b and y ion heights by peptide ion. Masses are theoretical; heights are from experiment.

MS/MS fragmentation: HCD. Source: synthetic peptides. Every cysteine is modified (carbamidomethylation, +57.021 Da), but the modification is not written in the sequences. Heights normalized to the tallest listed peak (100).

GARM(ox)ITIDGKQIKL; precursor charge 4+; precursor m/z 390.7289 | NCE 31
- (129.066 8) b2
- (132.102 21) y1
- (143.087 7) b3^2
- (187.144 100) y3^2
- (216.605 23) b4^2
- (260.197 36) y2
- (273.147 3) b5^2
- (285.167 54) b3
- (315.221 2) y5^2
- (323.671 18) b6^2
- (339.210 2) y9^3
- (343.732 36) y6^2
- (373.281 10) y3
- (401.245 43) y7^2
- (432.202 56) b4
- (457.787 32) y8^2
- (476.938 4) b13^3
- (477.950 3) y12^3
- (501.340 11) y4
- (508.311 17) y9^2
- (545.286 20) b5
- (629.434 2) y5
- (646.334 13) b6
- (686.456 20) y6
- (801.483 56) y7
- (914.567 3) y8

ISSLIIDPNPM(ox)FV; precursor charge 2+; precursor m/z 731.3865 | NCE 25
- (118.086 1) y1
- (201.123 7) b2
- (265.155 23) y2
- (288.155 9) b3
- (401.239 41) b4
- (412.190 2) y3
- (509.243 73) y4
- (514.324 75) b5
- (623.286 9) y5
- (627.408 38) b6
- (720.339 38) y6
- (742.435 16) b7
- (835.365 100) y7
- (948.450 12) y8
- (953.530 18) b9
- (1061.534 6) y9
- (1197.618 15) b11

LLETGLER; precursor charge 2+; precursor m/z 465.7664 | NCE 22
- (175.119 2) y1
- (227.175 46) b2
- (304.162 3) y2
- (352.682 2) y6^2
- (356.218 7) b3
- (409.224 5) y7^2
- (417.246 2) y3
- (457.266 7) b4
- (474.267 12) y4
- (575.315 29) y5
- (704.357 100) y6
- (817.441 15) y7

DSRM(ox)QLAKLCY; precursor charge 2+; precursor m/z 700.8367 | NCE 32
- (182.081 6) y1
- (203.066 1) b2
- (317.634 2) b5^2
- (342.112 100) y2
- (359.167 5) b3
- (374.176 3) b6^2
- (409.695 2) b7^2
- (455.196 13) y3
- (473.742 4) b8^2
- (506.203 3) b4
- (530.284 42) b9^2
- (583.291 20) y4
- (610.300 22) b10^2
- (634.261 8) b5
- (643.323 21) y10^2
- (654.328 8) y5
- (747.345 19) b6
- (818.383 50) b7
- (946.477 23) b8
- (1059.562 16) b9

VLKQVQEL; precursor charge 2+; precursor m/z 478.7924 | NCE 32
- (132.102 87) y1
- (213.160 38) b2
- (261.145 12) y2
- (284.694 3) b5^2
- (341.255 9) b3
- (348.724 9) b6^2
- (389.203 10) y3
- (413.245 4) b7^2
- (469.313 64) b4
- (488.271 10) y4
- (568.382 33) b5
- (616.330 25) y5
- (696.440 20) b6
- (744.425 100) y6
- (825.483 12) b7
- (857.509 29) y7

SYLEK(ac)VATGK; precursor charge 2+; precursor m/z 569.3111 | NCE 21
- (147.113 5) y1
- (204.134 18) y2
- (251.103 68) b2
- (305.182 25) y3
- (364.187 23) b3
- (376.219 20) y4
- (387.721 2) y7^2
- (444.263 100) y8^2
- (475.287 20) y5
- (493.229 9) b4
- (525.795 12) y9^2
- (645.393 30) y6
- (663.335 8) b5
- (762.403 11) b6
- (774.436 70) y7
- (833.440 11) b7
- (887.520 99) y8
- (934.488 6) b8
- (991.509 2) b9

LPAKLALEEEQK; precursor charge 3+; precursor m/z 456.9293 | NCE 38
- (147.113 63) y1
- (205.642 1) b4^2
- (211.144 16) b2
- (275.171 71) y2
- (282.181 8) b3
- (297.702 8) b6^2
- (404.214 49) y3
- (410.276 86) b4
- (523.360 7) b5
- (533.257 92) y4
- (544.303 17) y9^2
- (579.822 8) y10^2
- (594.397 33) b6
- (628.348 4) y11^2
- (662.299 99) y5
- (707.481 1) b7
- (775.383 62) y6
- (846.420 100) y7
- (959.504 72) y8
- (1087.599 16) y9
- (1158.636 9) y10

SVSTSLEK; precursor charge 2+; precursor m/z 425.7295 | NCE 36
- (147.113 42) y1
- (187.108 41) b2
- (276.155 55) y2
- (389.239 23) y3
- (476.271 43) y4
- (577.319 15) y5
- (664.351 100) y6